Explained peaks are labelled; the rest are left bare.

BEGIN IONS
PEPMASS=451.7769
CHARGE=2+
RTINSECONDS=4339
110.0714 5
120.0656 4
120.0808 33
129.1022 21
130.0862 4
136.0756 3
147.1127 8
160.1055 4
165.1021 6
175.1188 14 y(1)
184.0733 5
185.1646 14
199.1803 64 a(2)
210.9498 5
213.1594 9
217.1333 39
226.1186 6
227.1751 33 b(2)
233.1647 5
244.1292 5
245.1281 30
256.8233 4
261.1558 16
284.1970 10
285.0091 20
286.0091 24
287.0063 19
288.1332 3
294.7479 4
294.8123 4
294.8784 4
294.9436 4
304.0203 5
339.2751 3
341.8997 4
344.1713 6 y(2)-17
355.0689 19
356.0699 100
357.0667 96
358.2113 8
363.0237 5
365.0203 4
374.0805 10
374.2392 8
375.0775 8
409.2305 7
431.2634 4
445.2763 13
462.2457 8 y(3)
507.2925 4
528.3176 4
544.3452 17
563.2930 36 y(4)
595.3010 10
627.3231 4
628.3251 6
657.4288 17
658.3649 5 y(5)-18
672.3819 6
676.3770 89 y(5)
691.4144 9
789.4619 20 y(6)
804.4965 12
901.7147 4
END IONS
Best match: ILLTTWR (very strong, 99%)
Elemental formula: C43H71N11O10; Mass error: +0.8 ppm; Cleavages seen: 5 of 6; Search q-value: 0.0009; Neutral mass: 901.539 Da; Order not shown by the fragments: T5-W6

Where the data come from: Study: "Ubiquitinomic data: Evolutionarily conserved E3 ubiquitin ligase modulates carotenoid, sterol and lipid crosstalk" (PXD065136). The sample under study is from Phaffia rhodozyma. Recorded for this sample: strain: CBS 6938; material: cells; time: 12 h culture; extract: K-ε-GG ubiquitin remnant peptide enrichment. The peptides come from proteins digested with trypsin. Instrument: Q Exactive HF-X, HCD.